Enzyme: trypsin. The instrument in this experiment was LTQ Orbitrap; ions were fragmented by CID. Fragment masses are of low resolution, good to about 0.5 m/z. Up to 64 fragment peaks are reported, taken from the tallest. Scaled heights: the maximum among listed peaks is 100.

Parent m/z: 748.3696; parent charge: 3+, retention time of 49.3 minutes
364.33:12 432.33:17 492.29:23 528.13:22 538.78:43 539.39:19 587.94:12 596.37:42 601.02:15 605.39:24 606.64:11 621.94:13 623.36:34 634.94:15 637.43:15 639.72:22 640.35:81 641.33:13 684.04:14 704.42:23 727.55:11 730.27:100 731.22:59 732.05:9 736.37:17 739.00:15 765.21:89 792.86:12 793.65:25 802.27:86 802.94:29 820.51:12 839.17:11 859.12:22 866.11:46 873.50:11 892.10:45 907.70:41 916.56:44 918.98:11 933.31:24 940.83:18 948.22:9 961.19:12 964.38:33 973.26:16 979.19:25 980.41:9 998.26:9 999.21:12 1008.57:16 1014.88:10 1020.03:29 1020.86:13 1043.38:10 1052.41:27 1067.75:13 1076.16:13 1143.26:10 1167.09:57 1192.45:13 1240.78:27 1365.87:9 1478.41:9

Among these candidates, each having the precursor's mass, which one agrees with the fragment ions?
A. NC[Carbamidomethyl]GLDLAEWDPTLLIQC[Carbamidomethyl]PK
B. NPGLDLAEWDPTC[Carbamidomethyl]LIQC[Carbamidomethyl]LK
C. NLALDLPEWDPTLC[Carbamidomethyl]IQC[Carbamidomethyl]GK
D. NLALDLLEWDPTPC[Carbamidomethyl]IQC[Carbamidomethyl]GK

C fits best.

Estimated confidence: 0.99
Fragment matches:
y4	492.29
y9++	538.78
y10++	596.37
y5	605.39
b6	640.35
b6 13C	641.33
y6	765.21
y13++	802.27
y14++	859.12
b8	866.11
y15++	916.56
b16++	940.83
y16++	973.26
y8	979.19
y17++	1008.57
b9	1052.41